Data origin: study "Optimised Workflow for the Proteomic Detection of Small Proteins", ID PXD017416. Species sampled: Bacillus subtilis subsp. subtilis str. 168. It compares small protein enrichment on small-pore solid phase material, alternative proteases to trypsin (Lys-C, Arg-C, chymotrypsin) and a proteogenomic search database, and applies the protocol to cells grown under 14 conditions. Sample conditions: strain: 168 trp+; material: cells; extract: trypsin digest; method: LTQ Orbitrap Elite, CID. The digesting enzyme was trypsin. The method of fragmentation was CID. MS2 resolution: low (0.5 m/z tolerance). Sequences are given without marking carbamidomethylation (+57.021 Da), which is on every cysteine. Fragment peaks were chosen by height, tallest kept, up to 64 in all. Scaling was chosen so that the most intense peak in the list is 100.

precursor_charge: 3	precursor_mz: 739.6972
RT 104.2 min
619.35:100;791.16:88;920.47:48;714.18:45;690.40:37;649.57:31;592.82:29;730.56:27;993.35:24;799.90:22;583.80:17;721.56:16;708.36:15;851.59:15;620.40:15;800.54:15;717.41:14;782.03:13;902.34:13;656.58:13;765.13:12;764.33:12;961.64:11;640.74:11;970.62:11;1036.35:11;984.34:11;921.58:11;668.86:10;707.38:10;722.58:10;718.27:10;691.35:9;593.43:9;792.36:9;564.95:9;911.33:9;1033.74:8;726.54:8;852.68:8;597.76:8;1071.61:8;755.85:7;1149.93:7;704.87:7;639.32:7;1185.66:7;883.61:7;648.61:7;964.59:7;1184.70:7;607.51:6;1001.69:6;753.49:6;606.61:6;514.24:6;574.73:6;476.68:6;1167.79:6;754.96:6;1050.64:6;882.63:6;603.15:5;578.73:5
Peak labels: 619.35 = y5, 690.40 = y6 +A, 920.47 = y8 +ET, 993.35 = y17^2, 1071.61 = b9, 1184.70 = b10 +L, 592.82 = b10^2, 649.57 = b11^2 +I, 714.18 = b12^2 +E, 764.33 = b13^2 +T, 799.90 = b14^2 +A, 970.62 = b17^2 +PED, 1036.35 = b18^2 +M, 564.95 = y10-H2O^2, 791.16 = b14-H2O^2, 961.64 = b17-H2O^2, 620.40 = y5 M+1, 691.35 = y6 M+1, 921.58 = y8 M+1
Top hit: TMPVREDLELIETAPEDMK
Match confidence: secure, 99%
Chemical formula: C94H157N23O34S2
Monoisotopic mass: 2216.0705 Da
Mass error: -0.3 ppm
Matched intensity: 55%
Bonds covered: 9 of 18
Protein match: Aspartate--tRNA(Asp/Asn) ligase (aspS, O32038)
Position in protein: 455-473
Species: Bacillus subtilis
Observed mass: 2216.070 Da